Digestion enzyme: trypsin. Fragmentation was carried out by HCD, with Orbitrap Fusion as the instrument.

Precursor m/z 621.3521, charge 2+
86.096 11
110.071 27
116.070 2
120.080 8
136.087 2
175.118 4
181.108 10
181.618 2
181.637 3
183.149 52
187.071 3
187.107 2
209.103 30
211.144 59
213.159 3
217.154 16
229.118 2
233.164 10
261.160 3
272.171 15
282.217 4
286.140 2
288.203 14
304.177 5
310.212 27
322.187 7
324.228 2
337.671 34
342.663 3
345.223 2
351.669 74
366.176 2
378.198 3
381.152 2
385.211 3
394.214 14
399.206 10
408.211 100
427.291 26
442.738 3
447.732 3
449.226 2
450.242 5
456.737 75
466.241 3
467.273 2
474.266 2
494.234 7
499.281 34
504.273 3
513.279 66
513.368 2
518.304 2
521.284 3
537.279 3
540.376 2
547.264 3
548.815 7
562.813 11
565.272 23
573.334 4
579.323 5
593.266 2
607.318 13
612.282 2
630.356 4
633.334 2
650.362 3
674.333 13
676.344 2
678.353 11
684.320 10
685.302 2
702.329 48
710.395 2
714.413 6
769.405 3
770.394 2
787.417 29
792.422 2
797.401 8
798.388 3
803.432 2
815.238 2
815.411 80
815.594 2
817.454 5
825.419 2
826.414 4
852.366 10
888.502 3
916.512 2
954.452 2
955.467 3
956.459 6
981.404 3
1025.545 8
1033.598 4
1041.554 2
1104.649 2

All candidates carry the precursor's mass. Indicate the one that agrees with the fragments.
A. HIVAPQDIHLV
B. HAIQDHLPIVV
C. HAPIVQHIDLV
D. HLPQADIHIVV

B

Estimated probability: 99%
Matched peaks: 217.154: y2; 427.291: y4; 540.376: y5; 1033.598: y9; 209.103: b2; 322.187: b3; 450.242: b4; 565.272: b5; 702.329: b6; 351.669: b6^2+; 815.411: b7; 408.211: b7^2+; 456.737: b8^2+; 1025.545: b9; 513.279: b9^2+; 562.813: b10^2+; 304.177: b3-H2O; 547.264: b5-H2O; 684.320: b6-H2O; 685.302: b6-NH3; 342.663: b6-H2O^2+; 797.401: b7-H2O; 798.388: b7-NH3; 399.206: b7-H2O^2+; 447.732: b8-H2O^2+; 504.273: b9-H2O^2+; 181.108: a2; 537.279: a5; 674.333: a6; 787.417: a7; 183.149: int LP-CO; 211.144: int LP; 213.159: int IV; 310.212: int PIV; 324.228: int LPI; 366.176: int DHL; 381.152: int QDH; 494.234: int IQDH; 86.096: immonium L/I; 110.071: immonium H